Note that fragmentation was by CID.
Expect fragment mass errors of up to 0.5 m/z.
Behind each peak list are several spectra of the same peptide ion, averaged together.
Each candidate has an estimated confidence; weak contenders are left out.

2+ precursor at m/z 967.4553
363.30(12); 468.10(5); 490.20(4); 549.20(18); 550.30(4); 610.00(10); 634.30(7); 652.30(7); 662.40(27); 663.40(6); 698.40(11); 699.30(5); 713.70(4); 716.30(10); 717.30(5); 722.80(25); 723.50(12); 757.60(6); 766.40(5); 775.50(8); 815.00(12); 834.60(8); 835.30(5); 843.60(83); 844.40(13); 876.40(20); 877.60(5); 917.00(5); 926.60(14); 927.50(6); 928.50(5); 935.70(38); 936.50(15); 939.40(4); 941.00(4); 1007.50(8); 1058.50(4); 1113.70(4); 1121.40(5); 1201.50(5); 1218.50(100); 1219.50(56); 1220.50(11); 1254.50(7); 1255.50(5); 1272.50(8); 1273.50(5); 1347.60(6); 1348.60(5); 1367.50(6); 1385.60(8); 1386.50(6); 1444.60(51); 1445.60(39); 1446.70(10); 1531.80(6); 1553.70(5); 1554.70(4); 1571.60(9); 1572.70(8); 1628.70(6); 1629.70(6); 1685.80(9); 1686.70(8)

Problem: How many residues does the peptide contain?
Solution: Residues: 17.

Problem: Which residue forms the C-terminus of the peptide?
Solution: K, lysine.

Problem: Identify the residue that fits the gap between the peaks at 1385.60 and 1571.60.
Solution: For a gap of 186.00, the match is tryptophan (W), with residue mass 186.08.

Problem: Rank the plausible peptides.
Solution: TM(ox)GPSPEPNMTILWSEK - confident

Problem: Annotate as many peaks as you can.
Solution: y10 = 1218.50, y15(2+) = 843.60, y10 iso1 = 1219.50, y12 = 1444.60, y12 iso1 = 1445.60, y5 = 662.40, y12(2+) = 722.80, y7 = 876.40, y4 = 549.20, y14(2+) = 815.00, y3 = 363.30, b7-18 = 698.40, b7 = 716.30, y10(2+) = 610.00, y15 = 1685.80, b14 = 1571.60, y15-18(2+) = 834.60, b12 = 1272.50, y15 iso1 = 1686.70, b14 iso1 = 1572.70, b13 = 1385.60, y8 = 1007.50, y6 = 775.50, b12-18 = 1254.50, b13-18 = 1367.50, y5 iso1 = 663.40, b13 iso1 = 1386.50, y14 = 1628.70, y11 = 1347.60, y14 iso1 = 1629.70, y13 = 1531.80, y7 iso1 = 877.60, y13(2+) = 766.40, y16(2+) = 917.00, b14-18 = 1553.70, b12 iso1 = 1273.50, y9 = 1121.40, b7 iso1 = 717.30, y11 iso1 = 1348.60, y10-17 = 1201.50, b7-18 iso1 = 699.30, y4 iso1 = 550.30, b5 = 490.20, b10 = 1058.50

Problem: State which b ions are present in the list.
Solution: b5, b7, b10, b12, b13 and b14.

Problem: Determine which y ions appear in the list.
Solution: y3, y4, y5, y6, y7, y8, y9, y10, y11, y12, y13, y14, y15 and y16.

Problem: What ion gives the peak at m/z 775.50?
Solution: The signal at m/z 775.50 is annotated y6: the last 6 residues (ILWSEK), charge 1+.